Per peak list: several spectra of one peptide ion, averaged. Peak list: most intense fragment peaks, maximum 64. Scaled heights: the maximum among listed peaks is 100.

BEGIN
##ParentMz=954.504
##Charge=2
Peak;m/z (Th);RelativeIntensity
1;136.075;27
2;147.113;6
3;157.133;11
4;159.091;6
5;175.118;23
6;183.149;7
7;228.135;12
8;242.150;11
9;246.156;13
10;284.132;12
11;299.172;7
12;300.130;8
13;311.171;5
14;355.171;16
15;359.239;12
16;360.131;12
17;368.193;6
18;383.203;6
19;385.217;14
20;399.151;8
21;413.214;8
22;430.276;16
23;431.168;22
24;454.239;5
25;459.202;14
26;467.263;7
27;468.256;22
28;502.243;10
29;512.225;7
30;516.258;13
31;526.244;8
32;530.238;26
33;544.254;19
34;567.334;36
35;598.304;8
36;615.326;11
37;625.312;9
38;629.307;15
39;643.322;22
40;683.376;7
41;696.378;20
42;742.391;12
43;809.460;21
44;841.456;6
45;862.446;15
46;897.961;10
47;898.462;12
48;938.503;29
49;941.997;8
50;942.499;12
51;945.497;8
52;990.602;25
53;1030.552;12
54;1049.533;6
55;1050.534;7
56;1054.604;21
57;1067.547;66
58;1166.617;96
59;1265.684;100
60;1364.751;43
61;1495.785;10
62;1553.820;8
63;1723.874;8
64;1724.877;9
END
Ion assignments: 175.12 y1 +R | 246.16 y2 +A | 359.24 y3 +L | 430.28 y4 +A | 567.33 y5 +H | 696.38 y6 +E | 809.46 y7 +L | 938.50 y8 +E | 1067.55 y9 +E | 1166.62 y10 +V | 1265.68 y11 +V | 1364.75 y12 +V | 1495.79 y13 +M | 1723.87 y17 | 862.45 y17(2+) | 897.96 y18(2+) +A | 242.15 b3 +IAG | 299.17 b4 +G | 413.21 b6 +GG | 544.25 b7 +M | 643.32 b8 +V | 742.39 b9 +V | 841.46 b10 +V | 1049.53 y9-H2O | 526.24 b7-H2O | 625.31 b8-H2O | 157.13 a2 | 385.22 a6 | 516.26 a7 | 615.33 a8 | 945.50 parent-H2O(2+) | 898.46 y18(2+) isotope | 1050.53 y9-H2O isotope | 1724.88 y17 isotope
Sequence: IAGGGGMVVVEELEHALAR [almost certain, 99%]
Modified residues: none
Monoisotopic mass: 1906.9935 Da
Intensity explained: 66%
Order taken from the database: none

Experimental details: The analysed material came from Escherichia coli. Precursor fragmentation: HCD.